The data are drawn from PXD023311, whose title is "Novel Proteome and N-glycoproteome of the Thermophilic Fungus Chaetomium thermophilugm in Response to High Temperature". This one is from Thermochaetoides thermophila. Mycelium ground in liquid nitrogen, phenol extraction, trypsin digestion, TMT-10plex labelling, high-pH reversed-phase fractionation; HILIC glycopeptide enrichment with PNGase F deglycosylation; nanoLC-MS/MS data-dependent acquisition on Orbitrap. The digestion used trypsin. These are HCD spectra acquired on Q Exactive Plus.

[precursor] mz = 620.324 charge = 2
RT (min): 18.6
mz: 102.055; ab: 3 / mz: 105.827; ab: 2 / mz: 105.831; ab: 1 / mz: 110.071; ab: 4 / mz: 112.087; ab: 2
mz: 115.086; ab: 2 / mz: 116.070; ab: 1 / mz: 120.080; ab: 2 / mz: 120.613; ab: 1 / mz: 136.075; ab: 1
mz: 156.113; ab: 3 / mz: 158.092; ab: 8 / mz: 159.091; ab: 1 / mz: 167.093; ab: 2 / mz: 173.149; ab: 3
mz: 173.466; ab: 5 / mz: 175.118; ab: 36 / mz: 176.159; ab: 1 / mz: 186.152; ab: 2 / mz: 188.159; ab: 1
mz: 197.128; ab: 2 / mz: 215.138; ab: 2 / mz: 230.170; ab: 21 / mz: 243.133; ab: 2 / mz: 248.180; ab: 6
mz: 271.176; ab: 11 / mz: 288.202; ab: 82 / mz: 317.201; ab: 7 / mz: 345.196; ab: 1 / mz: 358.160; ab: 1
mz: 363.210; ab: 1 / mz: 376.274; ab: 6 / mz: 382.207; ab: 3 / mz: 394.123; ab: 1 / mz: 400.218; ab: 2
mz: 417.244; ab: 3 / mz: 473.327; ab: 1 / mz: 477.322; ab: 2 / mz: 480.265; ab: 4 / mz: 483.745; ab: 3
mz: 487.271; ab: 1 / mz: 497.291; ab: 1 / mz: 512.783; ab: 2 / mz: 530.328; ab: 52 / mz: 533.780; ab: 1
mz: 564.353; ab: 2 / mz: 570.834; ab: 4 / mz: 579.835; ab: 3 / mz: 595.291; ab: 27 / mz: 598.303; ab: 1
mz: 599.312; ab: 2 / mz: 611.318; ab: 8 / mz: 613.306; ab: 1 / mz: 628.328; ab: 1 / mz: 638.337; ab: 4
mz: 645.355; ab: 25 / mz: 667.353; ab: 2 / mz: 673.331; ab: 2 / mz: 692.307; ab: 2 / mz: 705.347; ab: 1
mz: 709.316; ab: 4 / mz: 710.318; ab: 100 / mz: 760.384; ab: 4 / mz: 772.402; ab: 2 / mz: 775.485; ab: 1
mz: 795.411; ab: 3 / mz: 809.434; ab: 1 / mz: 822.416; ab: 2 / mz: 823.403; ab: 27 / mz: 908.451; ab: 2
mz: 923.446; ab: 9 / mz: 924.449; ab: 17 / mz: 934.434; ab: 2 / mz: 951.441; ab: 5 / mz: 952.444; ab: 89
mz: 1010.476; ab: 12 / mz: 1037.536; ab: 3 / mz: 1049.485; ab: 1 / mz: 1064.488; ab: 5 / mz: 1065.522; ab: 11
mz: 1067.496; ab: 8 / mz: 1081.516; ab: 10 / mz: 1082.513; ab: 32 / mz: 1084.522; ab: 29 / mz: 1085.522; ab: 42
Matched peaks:
- y1, 175.118
- y2, 288.202
- y3, 417.244
- y4, 530.328
- y5, 645.355
- y6, 760.384
- y7, 923.446
- b1, 317.201
- b2, 480.265
- b3, 595.291
- b4, 710.318
- b5, 823.403
- b6, 952.444
- b7, 1065.522
- y1-NH3, 158.092
- y2-NH3, 271.176
- y3-NH3, 400.218
- y5-NH3, 628.328
- b4-H2O, 692.307
- b6-H2O, 934.434
- a5, 795.411
- a6, 924.449
- a7, 1037.536
- p-H2O(2+), 611.318
- int(IE-CO), 215.138
- int(IE), 243.133
- int(DIE), 358.160
- int(YDD), 394.123
- immonium E, 102.055
- immonium R-NH3, 112.087
- immonium Y, 136.075
- tag ion, 230.170
Sequences that fit:
* (+229.16)-SYDDIEIR	99%
Modified residues: a TMT 6/10/11-plex tag on the N-terminus; Calculated mass: 1238.6346 Da; Cleavages seen: 7 of 7; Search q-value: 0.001; From protein: 40S ribosomal protein s5-like protein (CTHT_0015350, G0S1Z0); Residues: 34-41; Termini: one end was not made by the enzyme